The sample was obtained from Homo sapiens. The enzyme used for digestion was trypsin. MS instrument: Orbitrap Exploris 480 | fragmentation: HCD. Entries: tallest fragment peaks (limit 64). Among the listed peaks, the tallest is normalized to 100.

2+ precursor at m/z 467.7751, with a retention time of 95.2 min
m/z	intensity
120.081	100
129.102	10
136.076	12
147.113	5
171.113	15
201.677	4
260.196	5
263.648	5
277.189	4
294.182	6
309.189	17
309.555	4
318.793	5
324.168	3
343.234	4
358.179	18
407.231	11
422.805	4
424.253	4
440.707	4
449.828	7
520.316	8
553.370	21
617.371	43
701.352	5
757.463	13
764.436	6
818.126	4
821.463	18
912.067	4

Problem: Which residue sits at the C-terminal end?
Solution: K (lysine).

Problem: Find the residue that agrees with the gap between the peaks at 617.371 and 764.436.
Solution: Measured gap 147.065 versus residue mass 147.068: a match to phenylalanine (F).

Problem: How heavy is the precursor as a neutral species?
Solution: 933.536 Da, i.e. (m/z − 1.00728) × 2.

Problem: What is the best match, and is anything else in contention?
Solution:
1. IGFPLM(ox)IK: 99%

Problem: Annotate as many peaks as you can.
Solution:
147.11	y1
260.20	y2
407.23	y3
520.32	y4
617.37	y5
309.19	y5²⁺
764.44	y6
821.46	y7
171.11	b2
129.10	y1-H2O
343.23	y3-CH4SO
553.37	y5-CH4SO
277.19	y5-CH4SO²⁺
757.46	y7-CH4SO
358.18	internal PLM(ox)
120.08	Imm-F

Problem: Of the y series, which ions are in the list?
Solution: y1, y2, y3, y4, y5, y6 and y7.

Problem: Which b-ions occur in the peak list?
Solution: b2.

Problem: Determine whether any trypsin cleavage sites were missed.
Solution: None.